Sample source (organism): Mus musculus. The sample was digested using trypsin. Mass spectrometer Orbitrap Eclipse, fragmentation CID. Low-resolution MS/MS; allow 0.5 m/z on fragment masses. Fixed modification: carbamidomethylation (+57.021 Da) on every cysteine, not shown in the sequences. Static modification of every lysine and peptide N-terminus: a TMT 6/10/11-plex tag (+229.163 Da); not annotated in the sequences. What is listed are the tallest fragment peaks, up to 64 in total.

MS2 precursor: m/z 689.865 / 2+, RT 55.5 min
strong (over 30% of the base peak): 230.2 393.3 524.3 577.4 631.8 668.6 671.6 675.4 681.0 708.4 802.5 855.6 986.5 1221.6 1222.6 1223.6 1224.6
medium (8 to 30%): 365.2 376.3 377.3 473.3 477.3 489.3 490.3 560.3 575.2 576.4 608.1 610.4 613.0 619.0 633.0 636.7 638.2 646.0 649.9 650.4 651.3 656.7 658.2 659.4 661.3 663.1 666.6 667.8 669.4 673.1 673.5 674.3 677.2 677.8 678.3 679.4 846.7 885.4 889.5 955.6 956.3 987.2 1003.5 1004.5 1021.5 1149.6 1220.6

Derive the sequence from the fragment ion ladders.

The uncharged mass of the precursor at m/z 689.865 (2+) is 1377.715 Da.

y series | from C-terminus | start H2O + H+ (19.018):
y1 376.3: +357.3 = K(+229.16)
y2 490.3: +114.0 = N
y3 577.4: +87.1 = S
y4 708.4: +131.0 = M
y5 855.6: +147.2 = F
y6 986.5: +130.9 = M
Going from the last y ion to the whole peptide (MH+): 392.2 = Y with the terminal +229.16

b-ion series, N-terminus onward, starting at 1.007 (a proton):
b1 393.3: +392.3 = Y with the terminal +229.16
b2 524.3: +131.0 = M
b3 671.6: +147.3 = F
b4 802.5: +130.9 = M
b5 889.5: +87.0 = S
b6 1003.5: +114.0 = N
From the final b ion to the full peptide (MH+, water subtracted): 357.2 = K(+229.16)

The spectrum matches YMFMSNK, whose calculated mass is 1377.719 Da.

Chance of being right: 0.99
Marked peaks: 365.2 (a1), 376.3 (y1), 377.3 (y1 iso1), 393.3 (b1), 490.3 (y2), 524.3 (b2), 577.4 (y3), 671.6 (b3), 681.0 (precursor-H2O++), 708.4 (y4), 802.5 (b4), 855.6 (y5), 889.5 (b5), 986.5 (y6), 1003.5 (b6)